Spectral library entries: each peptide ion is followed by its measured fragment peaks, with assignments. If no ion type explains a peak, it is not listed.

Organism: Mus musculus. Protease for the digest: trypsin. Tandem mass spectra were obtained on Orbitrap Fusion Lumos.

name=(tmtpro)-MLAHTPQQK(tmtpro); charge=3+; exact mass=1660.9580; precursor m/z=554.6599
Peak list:
620.375 : 100.0 (b3)
549.338 : 61.1 (b2)
110.071 : 57.6 (Imm-H)
451.319 : 42.3 (y1)
436.254 : 40.8 (b1)
579.377 : 23.3 (y2)
305.213 : 22.6 (whole tag)
804.488 : 20.2 (y4)
226.118 : 16.5 (internal PQ)
562.351 : 14.7 (y2-17)
592.380 : 11.5 (a3)
408.259 : 10.7 (a1)
757.433 : 10.5 (b4)
690.409 : 10.4 (y3-17)
729.439 : 9.4 (a4)
198.123 : 7.3 (internal PQ-28)
379.220 : 7.1 (b4^2+)
239.113 : 7.0 (internal HT)
707.435 : 6.7 (y3)
521.343 : 5.9 (a2)
429.744 : 5.6 (b5^2+)
354.176 : 4.8 (internal PQQ)
402.747 : 4.3 (y4^2+)
209.103 : 3.6 (internal AH)
561.367 : 3.5 (y2-18)
394.234 : 3.2 (y4-17^2+)
512.794 : 2.6 (y6-18^2+)
221.103 : 2.3 (internal HT-18)
Confidence: confident

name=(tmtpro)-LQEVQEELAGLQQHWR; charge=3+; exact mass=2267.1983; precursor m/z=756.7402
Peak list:
675.398 : 100.0 (b3)
995.514 : 61.3 (y8)
924.477 : 57.2 (y7)
774.466 : 55.6 (b4)
418.298 : 36.9 (b1)
546.356 : 33.9 (b2)
1108.598 : 29.9 (y9)
305.214 : 19.6 (whole tag)
1366.680 : 19.0 (y11)
175.118 : 17.1 (y1)
754.372 : 17.0 (y5)
902.524 : 15.4 (b5)
241.081 : 15.2 (internal EE-18)
1160.609 : 15.1 (b7)
110.071 : 14.3 (Imm-H)
1237.640 : 13.9 (y10)
258.108 : 13.9 (internal QE)
647.404 : 10.9 (a3)
1031.565 : 9.9 (b6)
626.314 : 9.8 (y4)
361.197 : 9.6 (y2)
498.257 : 9.5 (y3)
390.303 : 7.6 (a1)
867.457 : 7.4 (y6)
978.489 : 7.4 (y8-17)
259.092 : 7.0 (internal EE)
481.230 : 6.9 (y3-17)
228.133 : 6.8 (internal VQ)
907.453 : 6.7 (y7-17)
240.097 : 5.7 (internal QE-18)
387.150 : 5.5 (internal QEE)
Confidence: confident

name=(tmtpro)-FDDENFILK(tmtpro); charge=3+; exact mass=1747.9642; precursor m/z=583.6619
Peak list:
564.403 : 100.0 (y2)
925.420 : 94.2 (b5)
451.319 : 87.5 (y1)
120.080 : 65.2 (Imm-F)
811.378 : 40.4 (b4)
682.336 : 38.8 (b3)
1072.488 : 24.4 (b6)
677.487 : 20.7 (y3)
567.309 : 16.3 (b2)
452.282 : 15.0 (b1)
305.214 : 14.7 (whole tag)
897.425 : 14.1 (a5)
1044.493 : 13.7 (a6)
783.383 : 4.3 (a4)
Confidence: confident

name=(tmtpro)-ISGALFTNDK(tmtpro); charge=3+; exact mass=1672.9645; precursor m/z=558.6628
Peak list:
633.388 : 100.0 (b4)
120.080 : 64.7 (Imm-F)
451.319 : 60.2 (y1)
746.471 : 59.6 (b5)
305.214 : 33.8 (whole tag)
562.351 : 28.6 (b3)
418.298 : 26.4 (b1)
566.346 : 25.7 (y2)
605.393 : 22.7 (a4)
680.389 : 22.5 (y3)
764.411 : 11.4 (y4-17)
781.435 : 11.4 (y4)
663.362 : 9.5 (y3-17)
390.303 : 9.4 (a1)
718.477 : 9.2 (a5)
Confidence: confident